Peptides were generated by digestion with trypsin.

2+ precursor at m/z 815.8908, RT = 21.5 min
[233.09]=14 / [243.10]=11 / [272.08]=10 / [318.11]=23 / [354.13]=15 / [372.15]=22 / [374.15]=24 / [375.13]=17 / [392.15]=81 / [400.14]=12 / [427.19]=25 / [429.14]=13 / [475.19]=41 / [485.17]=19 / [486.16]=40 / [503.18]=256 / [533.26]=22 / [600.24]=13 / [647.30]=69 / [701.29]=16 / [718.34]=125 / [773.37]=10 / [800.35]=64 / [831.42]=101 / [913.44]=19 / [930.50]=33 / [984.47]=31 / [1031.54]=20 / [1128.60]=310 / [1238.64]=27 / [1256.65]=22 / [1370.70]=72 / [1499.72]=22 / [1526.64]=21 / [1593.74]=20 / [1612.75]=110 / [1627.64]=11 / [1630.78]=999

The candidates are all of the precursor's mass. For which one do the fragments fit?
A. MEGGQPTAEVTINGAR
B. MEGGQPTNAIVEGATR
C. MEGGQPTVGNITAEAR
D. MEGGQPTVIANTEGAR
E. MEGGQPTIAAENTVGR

Answer: D (MEGGQPTVIANTEGAR).

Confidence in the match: 99%
Peak identities: 233.09 a2+, 243.10 int(GGQ), 318.11 b3+, 372.15 int(EGGQ), 375.13 b4+, 475.19 a5+, 485.17 b5-H2O+, 486.16 b5-NH3+, 503.18 b5+, 533.26 y5+, 600.24 b6+, 647.30 y6+, 701.29 b7+, 718.34 y7+, 800.35 b8+, 831.42 y8+, 913.44 b9+, 930.50 y9+, 984.47 b10+, 1031.54 y10+, 1128.60 y11+, 1238.64 y12-H2O+, 1256.65 y12+, 1370.70 y14+, 1499.72 y15+, 1630.78 prec+